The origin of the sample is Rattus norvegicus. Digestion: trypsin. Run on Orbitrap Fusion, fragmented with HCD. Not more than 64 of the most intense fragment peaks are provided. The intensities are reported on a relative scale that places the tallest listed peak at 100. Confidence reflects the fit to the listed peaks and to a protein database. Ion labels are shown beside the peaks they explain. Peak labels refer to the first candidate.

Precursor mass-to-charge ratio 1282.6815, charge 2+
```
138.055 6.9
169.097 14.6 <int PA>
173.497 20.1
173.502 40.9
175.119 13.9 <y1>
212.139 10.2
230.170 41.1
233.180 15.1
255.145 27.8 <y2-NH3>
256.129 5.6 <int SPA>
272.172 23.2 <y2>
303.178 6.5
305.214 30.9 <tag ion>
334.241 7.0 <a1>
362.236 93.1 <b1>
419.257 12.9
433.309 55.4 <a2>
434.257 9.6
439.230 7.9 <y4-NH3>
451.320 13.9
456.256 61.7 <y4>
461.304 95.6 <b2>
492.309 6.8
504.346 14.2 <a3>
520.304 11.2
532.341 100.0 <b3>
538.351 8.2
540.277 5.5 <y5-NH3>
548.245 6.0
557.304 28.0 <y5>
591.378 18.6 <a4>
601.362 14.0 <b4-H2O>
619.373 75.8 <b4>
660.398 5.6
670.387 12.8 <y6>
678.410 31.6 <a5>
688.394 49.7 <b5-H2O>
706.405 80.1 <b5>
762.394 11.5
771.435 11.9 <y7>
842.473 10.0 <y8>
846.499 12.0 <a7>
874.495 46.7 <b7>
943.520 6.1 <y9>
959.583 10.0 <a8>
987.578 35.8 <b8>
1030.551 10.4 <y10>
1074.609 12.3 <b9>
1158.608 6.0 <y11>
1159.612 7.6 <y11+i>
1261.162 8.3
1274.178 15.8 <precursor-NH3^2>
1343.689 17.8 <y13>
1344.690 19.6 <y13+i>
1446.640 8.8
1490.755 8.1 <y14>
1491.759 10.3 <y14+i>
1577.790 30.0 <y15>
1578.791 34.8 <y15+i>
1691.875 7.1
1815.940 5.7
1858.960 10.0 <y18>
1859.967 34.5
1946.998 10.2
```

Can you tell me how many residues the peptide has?
A total of 23 residues.

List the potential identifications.
(tmtpro)-GVASSPAISFGQQSTATLTPSPR - 0.99

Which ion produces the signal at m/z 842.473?
mz=842.473; ion=y8; description=the last 8 residues (ATLTPSPR), charge 1+

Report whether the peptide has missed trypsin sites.
No missed cleavages.